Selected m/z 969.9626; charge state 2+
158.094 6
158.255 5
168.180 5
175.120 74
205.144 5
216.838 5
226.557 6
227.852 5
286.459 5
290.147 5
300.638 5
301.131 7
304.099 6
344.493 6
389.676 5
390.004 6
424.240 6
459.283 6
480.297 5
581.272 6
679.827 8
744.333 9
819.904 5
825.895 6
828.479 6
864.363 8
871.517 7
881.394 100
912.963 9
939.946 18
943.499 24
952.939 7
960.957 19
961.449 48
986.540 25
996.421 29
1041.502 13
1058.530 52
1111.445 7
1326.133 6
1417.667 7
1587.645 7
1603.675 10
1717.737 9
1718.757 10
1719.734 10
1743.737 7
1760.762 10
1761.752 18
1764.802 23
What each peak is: y1 (175.120); y2 (290.147); y4 (581.272); y5 (744.333); y6 (881.394); y7 (996.421); y8 (1111.445); b4 (828.479); b5 (943.499); b6 (1058.530); b8^2+ (679.827); b11 (1764.802); y1-NH3 (158.094); y6-NH3 (864.363); b6-NH3 (1041.502); p-H2O^2+ (960.957); p-NH3^2+ (961.449); int(HY) (301.131)
Possible identities: {"[TMTpro]-FGYRDDHYQYDR": "99%"}
Modifications: a TMTpro tag on the N-terminus
Formula: C81[13C]7H120N22[15N]2O26
Calculated mass: 1937.8981 Da
Precursor mass error: +6.5 ppm
Share of listed intensity explained: 64%
Bond coverage: 7 of 11
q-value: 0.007
Source protein: Protein piccolo (Pclo, Q9QYX7)
Position in protein: 2896-2907
Organism: Mus musculus
Precursor neutral mass: 1937.911 Da
Stretches of unproven order: F1-R4, Q9-Y10

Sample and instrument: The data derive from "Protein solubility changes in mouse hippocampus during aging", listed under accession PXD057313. Biological source: Mus musculus. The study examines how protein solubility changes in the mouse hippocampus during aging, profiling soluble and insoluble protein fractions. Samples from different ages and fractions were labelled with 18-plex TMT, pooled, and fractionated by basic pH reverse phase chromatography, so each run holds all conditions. Digestion was done with trypsin. The peptide ions were fragmented by HCD; the mass spectrometer was Orbitrap Exploris 480.